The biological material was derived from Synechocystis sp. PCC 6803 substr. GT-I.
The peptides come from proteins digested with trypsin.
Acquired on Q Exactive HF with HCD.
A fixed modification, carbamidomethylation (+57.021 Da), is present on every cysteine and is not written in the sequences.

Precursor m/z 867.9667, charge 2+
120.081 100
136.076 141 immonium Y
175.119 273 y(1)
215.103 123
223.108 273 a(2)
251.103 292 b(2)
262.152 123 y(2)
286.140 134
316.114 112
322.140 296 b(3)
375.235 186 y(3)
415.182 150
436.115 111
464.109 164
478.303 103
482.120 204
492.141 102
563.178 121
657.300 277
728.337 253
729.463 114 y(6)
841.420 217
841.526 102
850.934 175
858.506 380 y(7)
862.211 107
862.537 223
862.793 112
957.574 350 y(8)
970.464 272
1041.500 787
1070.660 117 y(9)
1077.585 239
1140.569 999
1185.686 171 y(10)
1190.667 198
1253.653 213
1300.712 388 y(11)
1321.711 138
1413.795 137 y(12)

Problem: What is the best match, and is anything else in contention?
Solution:
- SYALDDLVEQLILSR (0.99)
Apparently also in the isolation window: VDAEMLEELEVFLAK [z=2] - b(2) 215.103, b(3) 286.140, b(4) 415.182, y(4) 478.303, y(9) 1077.585, y(10) 1190.667, y(11) 1321.711